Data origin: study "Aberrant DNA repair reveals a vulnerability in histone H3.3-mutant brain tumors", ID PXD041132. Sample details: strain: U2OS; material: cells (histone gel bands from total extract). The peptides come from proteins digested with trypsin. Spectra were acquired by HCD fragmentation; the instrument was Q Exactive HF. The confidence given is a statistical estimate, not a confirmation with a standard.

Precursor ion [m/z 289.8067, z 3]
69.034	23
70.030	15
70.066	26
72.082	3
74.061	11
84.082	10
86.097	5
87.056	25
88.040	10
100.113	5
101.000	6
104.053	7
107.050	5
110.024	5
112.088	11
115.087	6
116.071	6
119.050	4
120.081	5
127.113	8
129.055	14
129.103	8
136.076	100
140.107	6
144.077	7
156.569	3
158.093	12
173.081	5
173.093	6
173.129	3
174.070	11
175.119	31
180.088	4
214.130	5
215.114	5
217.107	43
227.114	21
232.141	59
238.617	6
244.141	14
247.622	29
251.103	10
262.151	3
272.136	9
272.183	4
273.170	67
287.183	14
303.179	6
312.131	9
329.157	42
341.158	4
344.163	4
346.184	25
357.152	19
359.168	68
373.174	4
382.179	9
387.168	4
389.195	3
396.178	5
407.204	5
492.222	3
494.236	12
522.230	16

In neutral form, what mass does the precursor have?
With 1.00728 as the proton mass, (m/z − 1.00728) × 3 = 866.398 Da.

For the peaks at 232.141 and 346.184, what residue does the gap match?
Measured gap 114.043 versus residue mass 114.043: a match to asparagine (N).

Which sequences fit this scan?
SRDYNGR
How sure: confident, 98%

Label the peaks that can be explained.
* 136.076 = imm(Y)
* 359.168 = b3
* 232.141 = y2
* 329.157 = y3-NH3
* 175.119 = y1
* 346.184 = y3
* 87.056 = imm(N)
* 227.114 = b2-NH3
* 522.230 = b4
* 244.141 = b2
* 494.236 = a4
* 158.093 = y1-NH3
* 112.088 = imm(R-NH3)
* 88.040 = imm(D)
* 272.136 = RD internal
* 382.179 = y6-NH3^2+
* 215.114 = y2-NH3
* 214.130 = y2-H2O
* 180.088 = b3^2+
* 341.158 = b3-H2O
* 492.222 = y4-NH3

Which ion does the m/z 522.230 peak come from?
m/z 522.230, ion b4, the first 4 residues (SRDY), charge 1+.

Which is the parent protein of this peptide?
RNA-binding protein 3 (RBM3, P98179), residues 132 to 138.

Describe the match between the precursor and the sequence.
A theoretical m/z of 289.8071 puts the error at -1.4 ppm.

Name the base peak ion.
Ion imm(Y) is the peak at m/z 136.076: the immonium ion of tyrosine.